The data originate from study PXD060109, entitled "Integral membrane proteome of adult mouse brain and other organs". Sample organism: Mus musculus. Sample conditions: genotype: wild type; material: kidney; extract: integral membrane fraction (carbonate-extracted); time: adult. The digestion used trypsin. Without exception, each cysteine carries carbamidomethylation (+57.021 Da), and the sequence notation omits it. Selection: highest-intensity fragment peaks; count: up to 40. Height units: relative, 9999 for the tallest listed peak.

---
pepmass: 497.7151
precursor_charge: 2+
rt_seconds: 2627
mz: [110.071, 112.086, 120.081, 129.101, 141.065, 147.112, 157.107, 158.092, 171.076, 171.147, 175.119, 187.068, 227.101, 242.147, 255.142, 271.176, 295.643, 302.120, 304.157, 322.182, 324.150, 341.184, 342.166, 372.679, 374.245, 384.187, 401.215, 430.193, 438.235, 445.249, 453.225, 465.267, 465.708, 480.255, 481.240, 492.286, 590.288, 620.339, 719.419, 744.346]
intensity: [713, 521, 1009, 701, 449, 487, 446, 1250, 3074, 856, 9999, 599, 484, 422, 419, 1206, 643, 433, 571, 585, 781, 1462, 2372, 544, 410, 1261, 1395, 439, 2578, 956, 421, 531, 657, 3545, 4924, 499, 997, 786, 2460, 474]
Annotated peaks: 175.119 -> y1 +R | 322.182 -> y2 +F | 453.225 -> y3 +M | 590.288 -> y4 +H | 295.643 -> y4 2+ | 187.068 -> b2 +AD | 157.107 -> y1-H2O | 158.092 -> y1-NH3 | 465.708 -> parent-CH4SO 2+ | 110.071 -> H immonium | 112.086 -> R-NH3 immonium | 120.081 -> F immonium
Peptide candidates:
1. ADAM(ox)HMFR | 0.99
Modifications: oxidation on M4
Molecular formula: C41H63N13O12S2
Precursor mass error: -0.4 ppm
Cleavages seen: 5 of 7
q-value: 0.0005
Protein's organism: Mus musculus
Observed mass: 993.416 Da